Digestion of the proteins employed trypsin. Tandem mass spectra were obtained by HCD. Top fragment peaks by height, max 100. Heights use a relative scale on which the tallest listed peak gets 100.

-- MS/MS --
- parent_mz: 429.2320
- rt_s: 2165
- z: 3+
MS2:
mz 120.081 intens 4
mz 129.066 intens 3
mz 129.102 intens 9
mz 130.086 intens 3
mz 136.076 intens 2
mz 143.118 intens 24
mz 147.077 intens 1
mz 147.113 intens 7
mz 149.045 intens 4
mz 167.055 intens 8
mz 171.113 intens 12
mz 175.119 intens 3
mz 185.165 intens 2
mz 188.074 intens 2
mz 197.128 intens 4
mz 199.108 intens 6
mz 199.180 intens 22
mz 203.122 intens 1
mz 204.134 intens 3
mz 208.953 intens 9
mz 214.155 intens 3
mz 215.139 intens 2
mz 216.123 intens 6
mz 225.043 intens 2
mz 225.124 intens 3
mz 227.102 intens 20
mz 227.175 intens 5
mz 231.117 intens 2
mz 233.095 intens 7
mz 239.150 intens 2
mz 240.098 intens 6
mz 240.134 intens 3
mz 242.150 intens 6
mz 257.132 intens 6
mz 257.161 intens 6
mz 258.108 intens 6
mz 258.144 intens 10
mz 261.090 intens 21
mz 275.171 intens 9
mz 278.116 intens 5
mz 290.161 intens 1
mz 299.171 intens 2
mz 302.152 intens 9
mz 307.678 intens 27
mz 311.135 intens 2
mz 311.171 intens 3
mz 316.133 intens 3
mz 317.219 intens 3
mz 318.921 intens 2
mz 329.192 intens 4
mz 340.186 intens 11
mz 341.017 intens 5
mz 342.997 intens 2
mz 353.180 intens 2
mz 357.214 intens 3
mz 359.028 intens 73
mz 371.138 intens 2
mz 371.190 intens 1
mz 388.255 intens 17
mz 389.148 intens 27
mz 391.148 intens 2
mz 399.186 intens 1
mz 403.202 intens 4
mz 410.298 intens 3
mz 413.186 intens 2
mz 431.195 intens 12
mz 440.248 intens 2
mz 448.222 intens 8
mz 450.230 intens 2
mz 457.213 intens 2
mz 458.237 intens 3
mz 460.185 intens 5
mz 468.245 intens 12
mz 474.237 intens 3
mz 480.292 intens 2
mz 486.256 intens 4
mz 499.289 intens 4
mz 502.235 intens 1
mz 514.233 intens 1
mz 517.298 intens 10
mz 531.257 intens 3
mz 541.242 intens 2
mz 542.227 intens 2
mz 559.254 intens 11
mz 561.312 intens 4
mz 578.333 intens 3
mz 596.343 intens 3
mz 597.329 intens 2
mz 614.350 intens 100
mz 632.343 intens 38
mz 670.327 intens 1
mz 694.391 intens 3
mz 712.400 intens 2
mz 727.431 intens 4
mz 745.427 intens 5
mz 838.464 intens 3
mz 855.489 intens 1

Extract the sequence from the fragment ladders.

A neutral mass of 1284.674 Da follows from the precursor at m/z 429.2320 with charge 3+.

y series (read from the C-terminus; start 19.018, water plus a proton):
y1 147.113: +128.095 = K
y2 275.171: +128.058 = Q
y3 388.255: +113.084 = L/I
y4 517.298: +129.043 = E
y5 614.350: +97.052 = P
y6 727.431: +113.081 = L/I
y7 855.489: +128.058 = Q
Spacing between the final y ion and MH+: 430.19 = an unresolved gap

b series (read from the N-terminus; start 1.007, a proton):
b2 171.113: +170.106 = possibly A + V, or G + L/I (order not shown)
b3 302.152: +131.039 = M
b4 431.195: +129.043 = E
b5 559.254: +128.059 = Q

These steps get as far as [170.106 Da]MEQLPELQK, leaving the gaps open. L = Leu or Ile.

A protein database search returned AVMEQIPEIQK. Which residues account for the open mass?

170.106: AV, 170.106 by calculation
The peptide's calculated mass is 1284.675 Da.

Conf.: near certain
Ions assigned:
y1: 147.113
y2: 275.171
y3: 388.255
y4: 517.298
y5: 614.350
y5^2: 307.678
y6: 727.431
y7: 855.489
b2: 171.113
b3: 302.152
b4: 431.195
b5: 559.254
y1-H2O: 129.102
y1-NH3: 130.086
y2-H2O: 257.161
y2-NH3: 258.144
y4-H2O: 499.289
y5-H2O: 596.343
y5-NH3: 597.329
y7-NH3: 838.464
b4-H2O: 413.186
b5-H2O: 541.242
b5-NH3: 542.227
a2: 143.118
a4: 403.202
a5: 531.257
internal IPE: 340.186
internal EQI-H2O: 353.180
internal MEQ-H2O: 371.138
internal EQI: 371.190
internal MEQ: 389.148
internal EQIP: 468.245
internal MEQI: 502.235